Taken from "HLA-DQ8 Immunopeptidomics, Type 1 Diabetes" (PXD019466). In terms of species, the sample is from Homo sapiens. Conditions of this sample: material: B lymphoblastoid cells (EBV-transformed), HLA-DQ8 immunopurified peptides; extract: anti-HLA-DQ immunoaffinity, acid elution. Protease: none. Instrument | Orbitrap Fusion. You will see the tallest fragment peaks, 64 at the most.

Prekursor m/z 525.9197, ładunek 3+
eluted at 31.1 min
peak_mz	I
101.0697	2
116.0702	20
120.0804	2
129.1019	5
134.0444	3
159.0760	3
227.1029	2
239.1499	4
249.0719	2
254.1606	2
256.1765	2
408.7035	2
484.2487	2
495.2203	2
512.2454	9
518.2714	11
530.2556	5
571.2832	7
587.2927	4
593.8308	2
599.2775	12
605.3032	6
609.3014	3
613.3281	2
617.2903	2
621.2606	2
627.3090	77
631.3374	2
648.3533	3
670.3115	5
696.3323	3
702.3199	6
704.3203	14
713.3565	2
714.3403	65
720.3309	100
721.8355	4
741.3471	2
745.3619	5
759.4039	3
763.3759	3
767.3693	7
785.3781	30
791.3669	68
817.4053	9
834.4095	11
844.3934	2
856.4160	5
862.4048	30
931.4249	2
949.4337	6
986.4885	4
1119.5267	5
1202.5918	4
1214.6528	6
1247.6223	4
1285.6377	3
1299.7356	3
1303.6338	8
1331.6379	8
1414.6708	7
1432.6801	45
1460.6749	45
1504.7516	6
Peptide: VRFDSDAASPREEP
Confidence: near certain
Not ruled out: -
Modifications: none; Molecular formula: C66H102N20O25; Calculated mass: 1574.7325 Da; Precursor error: +3.0 ppm; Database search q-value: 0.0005; Organism: Homo sapiens
Peak labels: y1 = 116.0702, b2-NH3(2+) = 120.0804, internal AS = 159.0760, y2-H2O = 227.1029, b2-NH3 = 239.1499, internal PR = 254.1606, b2 = 256.1765, y4-H2O = 512.2454, b4 = 518.2714, y4 = 530.2556, b5-H2O = 587.2927, b5 = 605.3032, y5-H2O = 609.3014, y5 = 627.3090, y6-H2O = 696.3323, b6-H2O = 702.3199, y6 = 714.3403, b6 = 720.3309, b13-H2O(2+) = 721.8355, a7 = 763.3759, y7-H2O = 767.3693, y7 = 785.3781, b7 = 791.3669, a8 = 834.4095, b8-H2O = 844.3934, y8 = 856.4160, b8 = 862.4048, b9-H2O = 931.4249, b9 = 949.4337, b11 = 1202.5918, a12 = 1303.6338, b12 = 1331.6379, a13 = 1432.6801, b13 = 1460.6749